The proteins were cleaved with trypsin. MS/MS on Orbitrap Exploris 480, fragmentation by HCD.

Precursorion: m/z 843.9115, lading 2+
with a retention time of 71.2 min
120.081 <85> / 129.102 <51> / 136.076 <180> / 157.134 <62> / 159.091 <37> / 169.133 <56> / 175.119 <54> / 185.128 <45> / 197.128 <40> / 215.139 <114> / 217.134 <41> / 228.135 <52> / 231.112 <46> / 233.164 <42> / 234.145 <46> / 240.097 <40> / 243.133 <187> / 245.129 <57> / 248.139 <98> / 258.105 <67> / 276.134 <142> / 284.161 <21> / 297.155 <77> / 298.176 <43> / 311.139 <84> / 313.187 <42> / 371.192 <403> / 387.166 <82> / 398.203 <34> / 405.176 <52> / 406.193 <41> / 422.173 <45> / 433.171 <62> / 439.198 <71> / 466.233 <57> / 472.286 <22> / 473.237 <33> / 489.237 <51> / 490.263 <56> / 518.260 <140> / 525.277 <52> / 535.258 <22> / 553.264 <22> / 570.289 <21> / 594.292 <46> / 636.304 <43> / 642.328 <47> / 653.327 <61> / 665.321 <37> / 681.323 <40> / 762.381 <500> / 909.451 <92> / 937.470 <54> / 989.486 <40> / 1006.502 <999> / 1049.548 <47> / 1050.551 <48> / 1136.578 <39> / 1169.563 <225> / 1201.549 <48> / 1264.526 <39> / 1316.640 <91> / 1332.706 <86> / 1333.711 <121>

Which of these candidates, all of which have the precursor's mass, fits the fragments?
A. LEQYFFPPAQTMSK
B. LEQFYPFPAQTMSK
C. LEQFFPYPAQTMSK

Choice B (LEQFYPFPAQTMSK). A count of matched b and y ions gives 10 for A, 13 for B and 10 for C.

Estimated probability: 99%
What each peak is:
234.145 y2
466.233 y4
594.292 y5
665.321 y6
762.381 y7
909.451 y8
1006.502 y9
1169.563 y10
1316.640 y11
243.133 b2
371.192 b3
518.260 b4
681.323 b5
129.102 y1-H2O
989.486 y9-NH3
215.139 a2
490.263 a4
653.327 a5
217.134 internal PF-CO
245.129 internal PF
248.139 internal QF-CO
276.134 internal QF
297.155 internal PAQ
311.139 internal FY
387.166 internal EQF-H2O
398.203 internal PAQT
405.176 internal EQF
439.198 internal QFY
642.328 internal PFPAQT
120.081 F immonium
136.076 Y immonium